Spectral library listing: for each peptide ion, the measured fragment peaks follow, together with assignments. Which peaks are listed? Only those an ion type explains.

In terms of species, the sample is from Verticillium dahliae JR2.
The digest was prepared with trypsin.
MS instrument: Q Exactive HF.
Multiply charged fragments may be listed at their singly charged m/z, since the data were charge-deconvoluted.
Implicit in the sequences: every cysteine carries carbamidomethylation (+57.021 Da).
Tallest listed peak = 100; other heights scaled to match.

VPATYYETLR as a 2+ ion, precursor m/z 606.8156
84.0456	9	E-H2O immonium
86.0971	59	L/I immonium
136.0759	73	Y immonium
169.1337	19	a2
175.1197	22	y1
197.1288	23	b2
252.1355	10	int PAT-H2O
270.1448	20	int PAT
389.2515	13	y3
518.2936	13	y4
557.2811	12	y9^2
681.3561	52	y5
844.4246	49	y6
907.4286	6	b8-H2O
945.4662	100	y7
998.4843	9	y8-H2O
1016.5089	60	y8
1095.5487	18	y9-H2O
1113.5560	18	y9
Assignment confidence: 0.99